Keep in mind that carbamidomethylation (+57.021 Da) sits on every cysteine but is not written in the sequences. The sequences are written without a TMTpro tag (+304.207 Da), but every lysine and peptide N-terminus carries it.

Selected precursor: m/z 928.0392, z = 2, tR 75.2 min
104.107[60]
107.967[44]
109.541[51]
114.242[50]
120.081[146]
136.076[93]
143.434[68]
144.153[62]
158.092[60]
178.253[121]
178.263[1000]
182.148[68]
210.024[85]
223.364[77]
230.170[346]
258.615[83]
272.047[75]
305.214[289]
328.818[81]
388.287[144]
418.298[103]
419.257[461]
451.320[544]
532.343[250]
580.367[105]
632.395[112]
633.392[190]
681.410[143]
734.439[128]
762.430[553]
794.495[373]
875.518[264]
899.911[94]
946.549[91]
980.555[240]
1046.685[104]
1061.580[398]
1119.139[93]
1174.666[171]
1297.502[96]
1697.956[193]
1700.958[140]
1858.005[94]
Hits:
  NITEIADLTQ(+0.98)K (near certain, 99%)
Mods: deamidation on Q10; Chemical formula: C69[13C]14H141N15[15N]4O27; Calculated mass: 1854.0595 Da; Precursor mass error: +2.3 ppm; Protein: Troponin I, cardiac muscle (Tnni3, P48787); Position in protein: 122-132; Residues whose order the peaks leave open: none
Assigned peaks: whole tag (305.21) | b1 (419.26) | y1 (451.32) | b2 (532.34) | y2 (580.37) | b3 (633.39) | y3 (681.41) | a4 (734.44) | b4 (762.43) | y4 (794.50) | b5 (875.52) | b6 (946.55) | y6 (980.56) | b7 (1061.58) | b8 (1174.67)

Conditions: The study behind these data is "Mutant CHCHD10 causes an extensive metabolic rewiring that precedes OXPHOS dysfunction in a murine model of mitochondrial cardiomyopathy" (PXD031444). The sample analysed here came from Mus musculus. Recorded for this sample: material: heart. The enzyme used for digestion was trypsin. Mass spectrometer Orbitrap Fusion Lumos, fragmentation HCD.